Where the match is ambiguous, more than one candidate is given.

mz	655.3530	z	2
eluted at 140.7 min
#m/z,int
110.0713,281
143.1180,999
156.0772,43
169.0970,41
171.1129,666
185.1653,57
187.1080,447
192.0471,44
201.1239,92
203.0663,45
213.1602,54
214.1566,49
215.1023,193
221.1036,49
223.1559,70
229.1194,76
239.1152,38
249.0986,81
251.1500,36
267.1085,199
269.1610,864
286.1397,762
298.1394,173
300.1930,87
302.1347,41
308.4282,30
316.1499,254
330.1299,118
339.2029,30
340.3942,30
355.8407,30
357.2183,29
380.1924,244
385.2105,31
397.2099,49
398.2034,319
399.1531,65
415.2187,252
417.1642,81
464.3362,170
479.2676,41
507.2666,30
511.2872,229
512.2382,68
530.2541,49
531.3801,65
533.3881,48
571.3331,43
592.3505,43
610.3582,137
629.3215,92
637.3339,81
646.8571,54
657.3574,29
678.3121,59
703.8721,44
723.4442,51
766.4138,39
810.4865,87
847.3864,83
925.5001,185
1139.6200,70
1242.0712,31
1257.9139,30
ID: GLDVDSLVIEHI [high]
Mods: none
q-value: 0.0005
Taxon: Homo sapiens
Precursor neutral mass: 1308.691 Da
Stretches of unproven order: G1-L2, D5-S6, H11-I12
Annotation:
- y2 +HI, 269.1610
- y3 +E, 398.2034
- y4 +I, 511.2872
- y5 +V, 610.3582
- y6 +L, 723.4442
- y8 +DS, 925.5001
- b2 +GL, 171.1129
- b3 +D, 286.1397
- b4 +V, 385.2105
- y2-H2O, 251.1500
- y3-H2O, 380.1924
- y5-H2O, 592.3505
- a2, 143.1180
- internal-LV-CO, 185.1653
- internal-DV-CO, 187.1080
- internal-SL, 201.1239
- internal-DS, 203.0663
- internal-LV, 213.1602
- internal-DV, 215.1023
- internal-LD, 229.1194
- internal-EH-CO, 239.1152
- internal-EH-H2O, 249.0986
- internal-EH, 267.1085
- internal-DSL-H2O, 298.1394
- internal-SLV, 300.1930
- internal-VDS, 302.1347
- internal-DSL, 316.1499
- internal-DVD, 330.1299
- internal-VDSL, 415.2187
- internal-DVDS, 417.1642
- H immonium, 110.0713

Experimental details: Sample source (organism): Homo sapiens. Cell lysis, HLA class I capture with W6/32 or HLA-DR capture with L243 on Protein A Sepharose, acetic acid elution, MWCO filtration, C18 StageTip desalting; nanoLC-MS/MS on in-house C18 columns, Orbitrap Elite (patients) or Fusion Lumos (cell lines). Sample conditions: material: peripheral blood mononuclear cells; clinical group: acute myeloid leukemia; extract: HLA-bound peptides (immunoprecipitation). Protease: none. How were the ions fragmented? By HCD.